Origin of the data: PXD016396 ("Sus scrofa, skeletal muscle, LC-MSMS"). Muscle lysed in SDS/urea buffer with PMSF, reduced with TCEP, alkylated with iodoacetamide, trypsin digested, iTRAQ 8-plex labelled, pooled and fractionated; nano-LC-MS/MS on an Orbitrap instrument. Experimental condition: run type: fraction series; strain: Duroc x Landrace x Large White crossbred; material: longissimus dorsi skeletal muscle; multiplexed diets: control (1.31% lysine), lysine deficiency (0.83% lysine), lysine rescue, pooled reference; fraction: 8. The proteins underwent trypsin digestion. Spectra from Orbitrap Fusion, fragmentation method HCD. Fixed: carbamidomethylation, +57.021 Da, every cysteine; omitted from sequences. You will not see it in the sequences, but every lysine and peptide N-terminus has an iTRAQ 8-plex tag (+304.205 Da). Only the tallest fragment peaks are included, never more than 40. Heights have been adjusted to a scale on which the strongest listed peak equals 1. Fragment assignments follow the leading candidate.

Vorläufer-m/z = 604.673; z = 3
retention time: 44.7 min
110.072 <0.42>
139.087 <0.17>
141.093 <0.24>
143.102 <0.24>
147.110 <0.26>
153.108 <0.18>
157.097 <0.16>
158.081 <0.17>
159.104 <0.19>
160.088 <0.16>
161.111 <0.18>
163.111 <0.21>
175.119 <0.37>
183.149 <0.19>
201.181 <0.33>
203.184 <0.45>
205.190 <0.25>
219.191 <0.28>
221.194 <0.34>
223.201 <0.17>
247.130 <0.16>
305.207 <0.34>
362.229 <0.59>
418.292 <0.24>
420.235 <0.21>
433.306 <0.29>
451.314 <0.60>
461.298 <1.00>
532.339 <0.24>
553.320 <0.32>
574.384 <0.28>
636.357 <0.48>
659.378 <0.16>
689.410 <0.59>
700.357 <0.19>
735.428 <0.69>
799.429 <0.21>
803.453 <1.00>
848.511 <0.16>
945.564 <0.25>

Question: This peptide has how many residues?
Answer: 13 residues.

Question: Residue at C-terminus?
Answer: Arginine (R).

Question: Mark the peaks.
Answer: y1 +R (175.119); y4 +HQL (553.320); y5 +M[+15.9949] (700.357); y6 +V (799.429); b1 +G (362.229); b2 +V (461.298); b3 +I (574.384); b4 +D (689.410); b5 +N (803.453); y5-CH4SO (636.357); y6-CH4SO (735.428); y7-CH4SO (848.511); y8-CH4SO (945.564); a2 (433.306); immonium H (110.072)

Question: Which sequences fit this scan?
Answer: GVIDNPLVM[+15.9949]HQLR
How sure: confident